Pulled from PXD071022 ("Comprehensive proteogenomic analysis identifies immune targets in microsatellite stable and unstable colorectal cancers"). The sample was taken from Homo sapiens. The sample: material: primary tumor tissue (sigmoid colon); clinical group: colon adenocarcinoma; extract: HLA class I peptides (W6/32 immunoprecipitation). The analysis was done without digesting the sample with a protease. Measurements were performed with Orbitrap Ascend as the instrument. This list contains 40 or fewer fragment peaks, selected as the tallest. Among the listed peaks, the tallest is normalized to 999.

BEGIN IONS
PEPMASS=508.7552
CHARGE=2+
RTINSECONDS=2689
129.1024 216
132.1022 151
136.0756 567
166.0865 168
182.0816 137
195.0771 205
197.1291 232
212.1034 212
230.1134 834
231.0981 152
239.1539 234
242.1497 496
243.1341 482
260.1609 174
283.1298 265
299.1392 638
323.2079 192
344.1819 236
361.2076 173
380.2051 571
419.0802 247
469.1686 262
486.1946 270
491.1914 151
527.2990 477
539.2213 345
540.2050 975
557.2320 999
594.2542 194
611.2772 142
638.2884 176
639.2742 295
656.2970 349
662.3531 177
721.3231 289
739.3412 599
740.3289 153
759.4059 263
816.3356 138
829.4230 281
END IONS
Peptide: QENNAVTQI 99%
PTMs: none
Monoisotopic mass: 1015.4934 Da
Matched intensity: 55%
Protein's organism: Homo sapiens
Observed mass: 1015.496 Da
Order taken from the database: Q1-E2
Peak annotations:
y1	132.1022
y2	260.1609
y3	361.2076
y7	759.4059
b4	486.1946
b5	557.2320
b6	656.2970
y2-18	242.1497
y2-17	243.1341
y3-17	344.1819
b4-17	469.1686
b5-18	539.2213
b5-17	540.2050
b6-18	638.2884
b6-17	639.2742
b7-18	739.3412
b7-17	740.3289
a2	230.1134